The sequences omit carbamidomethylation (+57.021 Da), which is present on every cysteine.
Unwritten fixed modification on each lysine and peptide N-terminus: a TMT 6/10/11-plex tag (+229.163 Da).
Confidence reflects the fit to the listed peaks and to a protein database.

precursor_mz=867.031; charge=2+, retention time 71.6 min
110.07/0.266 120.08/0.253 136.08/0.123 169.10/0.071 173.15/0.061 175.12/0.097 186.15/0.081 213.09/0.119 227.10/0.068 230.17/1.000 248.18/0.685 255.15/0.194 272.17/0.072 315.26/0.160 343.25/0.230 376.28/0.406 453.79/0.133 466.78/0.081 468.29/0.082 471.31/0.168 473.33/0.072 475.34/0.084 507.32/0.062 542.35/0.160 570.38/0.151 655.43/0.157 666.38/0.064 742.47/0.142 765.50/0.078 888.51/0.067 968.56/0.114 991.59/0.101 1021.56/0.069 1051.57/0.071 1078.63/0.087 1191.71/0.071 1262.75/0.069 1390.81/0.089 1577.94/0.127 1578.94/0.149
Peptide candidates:
  LQALSPELLAPVPR [0.99]
Molecular formula: C77[13C]4H138N19[15N]O21
Monoisotopic mass: 1732.0450 Da
Intensity explained: 49%
Backbone bonds with an ion: 9 of 13
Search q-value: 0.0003
Measured neutral mass: 1732.047 Da
Residues whose order the peaks leave open: P6-E7, L8-A10, P11-V12
Ions assigned:
175.12 y(1)
272.17 y(2)
468.29 y(4)
765.50 y(7)
991.59 y(9)
1078.63 y(10)
1191.71 y(11)
1262.75 y(12)
1390.81 y(13)
343.25 b(1)
471.31 b(2)
542.35 b(3)
655.43 b(4)
742.47 b(5)
968.56 b(7)
255.15 y(2)-17
315.26 a(1)
230.17 tag ion

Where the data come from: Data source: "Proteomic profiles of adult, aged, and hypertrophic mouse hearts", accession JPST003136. The sample material stems from Mus musculus. Left ventricles homogenized and sonicated, trypsin digested, TMT 10-plex labelled, high-pH reversed-phase fractionated; nanoLC on Easy-nLC, 120 min gradient, Q-Exactive HF DDA top 15. Protein digestion was performed with trypsin. Fragmentation was done with HCD.